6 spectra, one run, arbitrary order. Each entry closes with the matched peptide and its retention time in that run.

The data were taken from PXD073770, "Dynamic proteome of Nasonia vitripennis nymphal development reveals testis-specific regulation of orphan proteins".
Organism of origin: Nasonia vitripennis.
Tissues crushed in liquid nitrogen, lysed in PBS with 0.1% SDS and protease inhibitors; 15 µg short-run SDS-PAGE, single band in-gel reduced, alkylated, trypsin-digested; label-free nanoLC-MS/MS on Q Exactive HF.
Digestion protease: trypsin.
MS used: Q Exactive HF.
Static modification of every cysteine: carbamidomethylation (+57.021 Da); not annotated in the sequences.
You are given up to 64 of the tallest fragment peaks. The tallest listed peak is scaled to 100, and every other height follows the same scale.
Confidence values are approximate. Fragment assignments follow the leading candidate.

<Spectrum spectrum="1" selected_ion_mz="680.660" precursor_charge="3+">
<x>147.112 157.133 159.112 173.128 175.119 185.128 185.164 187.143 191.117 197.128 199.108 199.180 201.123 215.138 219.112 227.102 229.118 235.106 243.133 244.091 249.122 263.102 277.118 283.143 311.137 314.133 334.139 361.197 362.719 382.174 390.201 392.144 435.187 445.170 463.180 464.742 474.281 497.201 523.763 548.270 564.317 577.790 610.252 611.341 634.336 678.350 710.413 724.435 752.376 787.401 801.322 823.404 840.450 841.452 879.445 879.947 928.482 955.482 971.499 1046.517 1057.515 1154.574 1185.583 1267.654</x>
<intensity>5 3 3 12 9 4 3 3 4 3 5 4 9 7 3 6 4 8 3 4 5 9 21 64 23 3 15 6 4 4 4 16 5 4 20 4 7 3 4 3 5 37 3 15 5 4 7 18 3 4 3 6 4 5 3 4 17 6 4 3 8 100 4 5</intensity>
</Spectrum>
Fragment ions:
y1+	175.119
y2+	361.197
y3+	474.281
y4+	611.341
y5+	710.413
y6+	841.452
y7+	928.482
y7++	464.742
y8+	1057.515
y9+	1154.574
y9++	577.790
y10+	1267.654
y10++	634.336
b2+	311.137
b3+	382.174
b4+	497.201
a2+	283.143
FA-CO internal	191.117
PE-CO internal	199.108
EI-CO internal	215.138
FA internal	219.112
PE internal	227.102
DF-CO internal	235.106
EI internal	243.133
FE-CO internal	249.122
DF internal	263.102
FE internal	277.118
PES internal	314.133
FAD internal	334.139
FEI internal	390.201
DFE internal	392.144
PESM internal	445.170
ADFE internal	463.180
Assignment: YFADFEIPESMVHLWR
Probability correct: 0.99
tR = 84.8 min

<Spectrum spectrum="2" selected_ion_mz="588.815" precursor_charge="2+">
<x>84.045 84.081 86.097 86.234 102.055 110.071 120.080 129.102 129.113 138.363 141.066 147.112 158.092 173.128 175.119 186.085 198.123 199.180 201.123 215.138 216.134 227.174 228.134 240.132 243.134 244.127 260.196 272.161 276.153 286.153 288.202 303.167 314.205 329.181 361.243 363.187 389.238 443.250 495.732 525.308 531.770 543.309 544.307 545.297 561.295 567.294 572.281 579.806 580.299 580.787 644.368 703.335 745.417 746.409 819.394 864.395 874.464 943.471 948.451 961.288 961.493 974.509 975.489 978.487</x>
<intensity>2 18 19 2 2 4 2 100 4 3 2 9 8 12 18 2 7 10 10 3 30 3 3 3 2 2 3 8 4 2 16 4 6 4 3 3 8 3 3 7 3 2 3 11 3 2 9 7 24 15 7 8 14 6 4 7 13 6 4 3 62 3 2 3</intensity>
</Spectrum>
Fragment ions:
y1+	175.119
y2+	288.202
y4+	545.297
y5+	644.368
y6+	745.417
y7+	874.464
y8+	961.493
b2+	216.134
b3+	303.167
y1-NH3+	158.092
y8-H2O+	943.471
b2-H2O+	198.123
precursor-H2O++	579.806
precursor-NH3++	580.299
TV-CO internal	173.128
TV internal	201.123
EL-CO internal	215.138
VQ internal	228.134
EL internal	243.134
TVQ internal	329.181
imm E-H2O	84.045
imm K-NH3	84.081
imm L/I	86.097
imm E	102.055
imm R	129.113
Assignment: SKSETVQELR
Probability correct: 0.99
tR = 15.8 min

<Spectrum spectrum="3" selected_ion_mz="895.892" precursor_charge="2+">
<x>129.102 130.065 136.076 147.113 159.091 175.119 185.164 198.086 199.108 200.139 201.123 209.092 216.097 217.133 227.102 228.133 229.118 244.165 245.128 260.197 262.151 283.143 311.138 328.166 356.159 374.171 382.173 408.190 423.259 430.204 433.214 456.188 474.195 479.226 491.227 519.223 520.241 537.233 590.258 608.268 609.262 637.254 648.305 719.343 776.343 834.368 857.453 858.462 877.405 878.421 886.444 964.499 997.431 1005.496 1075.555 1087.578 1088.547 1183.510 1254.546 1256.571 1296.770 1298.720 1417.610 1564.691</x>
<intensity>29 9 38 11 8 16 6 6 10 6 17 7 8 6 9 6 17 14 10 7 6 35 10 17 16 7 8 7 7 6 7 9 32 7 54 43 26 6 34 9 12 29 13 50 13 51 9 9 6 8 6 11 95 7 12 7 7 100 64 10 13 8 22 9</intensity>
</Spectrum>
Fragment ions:
y1+	175.119
y2+	262.151
y4+	433.214
y6+	648.305
y7+	719.343
y8+	834.368
y9+	997.431
y10+	1183.510
y11+	1254.546
y12+	1417.610
y13+	1564.691
b2+	227.102
b3+	374.171
b4+	537.233
b5+	608.268
b2-H2O+	209.092
b3-H2O+	356.159
b4-H2O+	519.223
b5-H2O+	590.258
b6-H2O+	776.343
a2+	199.108
QS-H2O internal	198.086
QS internal	216.097
PF-CO internal	217.133
PF internal	245.128
FY-CO internal	283.143
FY internal	311.138
FYA internal	382.173
PFY internal	408.190
PFYA internal	479.226
imm Y	136.076
imm W	159.091
Assignment: EPFYAWYDAQSGNSR
Probability correct: 0.99
tR = 70.2 min

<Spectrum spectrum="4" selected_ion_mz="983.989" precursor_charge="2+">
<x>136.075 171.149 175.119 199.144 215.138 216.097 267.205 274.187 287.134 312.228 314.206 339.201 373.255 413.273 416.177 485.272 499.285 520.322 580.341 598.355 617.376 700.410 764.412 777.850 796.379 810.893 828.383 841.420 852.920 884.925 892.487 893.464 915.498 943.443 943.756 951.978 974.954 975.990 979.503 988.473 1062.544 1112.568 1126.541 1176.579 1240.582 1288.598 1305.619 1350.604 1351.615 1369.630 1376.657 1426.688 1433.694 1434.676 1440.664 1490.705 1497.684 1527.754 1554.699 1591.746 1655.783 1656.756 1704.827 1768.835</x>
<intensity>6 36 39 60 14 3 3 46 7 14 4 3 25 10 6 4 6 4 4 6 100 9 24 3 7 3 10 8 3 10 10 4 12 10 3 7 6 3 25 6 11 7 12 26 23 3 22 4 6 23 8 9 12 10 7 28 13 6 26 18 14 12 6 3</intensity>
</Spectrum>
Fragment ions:
y1+	175.119
y2+	274.187
y3+	373.255
y4+	520.322
y5+	617.376
y6+	764.412
y8+	979.503
y9+	1126.541
y10+	1240.582
y11+	1369.630
y12+	1440.664
y13+	1497.684
y14+	1554.699
y14++	777.850
y15++	828.383
y16+	1768.835
y16++	884.925
b2+	199.144
b3+	312.228
b4+	413.273
b7+	598.355
b10+	988.473
b13+	1350.604
y6-CH4SO+	700.410
y8-CH4SO+	915.498
y9-CH4SO+	1062.544
y10-CH4SO+	1176.579
y11-CH4SO+	1305.619
y11-H2O+	1351.615
y12-CH4SO+	1376.657
y14-CH4SO+	1490.705
y15-CH4SO+	1591.746
y15-CH4SO++	796.379
y16-CH4SO+	1704.827
y16-CH4SO++	852.920
b7-H2O+	580.341
a2+	171.149
LT internal	215.138
SQ internal	216.097
TGGA internal	287.134
VLT internal	314.206
Assignment: VVLTGGAENM[Oxidation]SQM[Oxidation]PFVVR
Probability correct: 0.99
tR = 57.4 min

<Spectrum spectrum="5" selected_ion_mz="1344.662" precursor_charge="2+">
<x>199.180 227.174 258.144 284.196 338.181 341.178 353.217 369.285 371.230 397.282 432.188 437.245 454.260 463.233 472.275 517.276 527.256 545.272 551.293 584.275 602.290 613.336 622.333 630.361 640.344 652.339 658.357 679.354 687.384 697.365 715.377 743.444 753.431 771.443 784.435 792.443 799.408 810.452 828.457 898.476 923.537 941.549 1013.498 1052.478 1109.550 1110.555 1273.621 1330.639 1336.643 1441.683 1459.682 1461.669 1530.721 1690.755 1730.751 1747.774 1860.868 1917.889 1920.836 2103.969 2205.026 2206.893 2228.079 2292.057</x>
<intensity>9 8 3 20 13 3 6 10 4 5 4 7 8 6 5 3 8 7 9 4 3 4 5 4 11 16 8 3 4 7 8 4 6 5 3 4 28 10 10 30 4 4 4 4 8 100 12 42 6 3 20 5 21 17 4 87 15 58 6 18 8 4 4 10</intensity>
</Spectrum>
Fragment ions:
y2+	338.181
y3+	437.245
y4+	551.293
y5+	652.339
y6+	799.408
y7+	898.476
y8+	1013.498
y9+	1110.555
y10+	1273.621
y11+	1330.639
y12+	1459.682
y13+	1530.721
y14+	1690.755
y15+	1747.774
y16+	1860.868
y17+	1917.889
y18+	2103.969
y18++	1052.478
y19+	2205.026
y20+	2292.057
b2+	227.174
b3+	284.196
b4+	397.282
b7+	771.443
b8+	828.457
b9+	941.549
y12-H2O+	1441.683
y15-NH3+	1730.751
b7-H2O+	753.431
b8-H2O+	810.452
b9-H2O+	923.537
a2+	199.180
a4+	369.285
a7+	743.444
GIS internal	258.144
IGIS internal	371.230
STWG internal	432.188
Assignment: LIGISTWGIGCAEGYPDVFTNVYR
Probability correct: 0.99
tR = 87.2 min

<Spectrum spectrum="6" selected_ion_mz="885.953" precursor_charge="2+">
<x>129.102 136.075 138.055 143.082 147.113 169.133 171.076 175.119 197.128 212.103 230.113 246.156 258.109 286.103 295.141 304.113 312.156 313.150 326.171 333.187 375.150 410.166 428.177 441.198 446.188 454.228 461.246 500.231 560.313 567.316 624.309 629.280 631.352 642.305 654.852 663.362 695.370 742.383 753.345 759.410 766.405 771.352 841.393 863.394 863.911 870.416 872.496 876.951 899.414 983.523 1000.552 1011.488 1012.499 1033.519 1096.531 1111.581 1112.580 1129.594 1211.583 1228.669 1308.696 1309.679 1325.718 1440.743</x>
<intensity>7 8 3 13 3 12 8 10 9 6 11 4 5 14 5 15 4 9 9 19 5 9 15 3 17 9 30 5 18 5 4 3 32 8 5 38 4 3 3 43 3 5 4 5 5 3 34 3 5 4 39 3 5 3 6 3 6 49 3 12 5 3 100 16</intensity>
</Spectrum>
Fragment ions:
y1+	175.119
y2+	246.156
y3+	333.187
y4+	461.246
y5+	560.313
y6+	631.352
y7+	759.410
y8+	872.496
y9+	1000.552
y10+	1129.594
y11+	1228.669
y12+	1325.718
y12++	663.362
y13+	1440.743
b2+	143.082
b3+	230.113
b5+	446.188
b7+	642.305
b8+	771.352
b9+	899.414
b10+	1012.499
b12+	1211.583
y7-NH3+	742.383
y9-NH3+	983.523
y10-H2O+	1111.581
y12-NH3+	1308.696
y12-NH3++	654.852
b3-H2O+	212.103
b4-H2O+	313.150
b5-H2O+	428.177
b8-H2O+	753.345
precursor-H2O++	876.951
PV-CO internal	169.133
PV internal	197.128
EQ internal	258.109
STD-H2O internal	286.103
STD internal	304.113
DPV internal	312.156
PVE internal	326.171
ASTD internal	375.150
DPVE internal	441.198
PVEQ internal	454.228
PVEQL internal	567.316
PVEQLQ internal	695.370
Assignment: AASTDPVEQLQAVQSAR
Probability correct: 0.99
tR = 57.1 min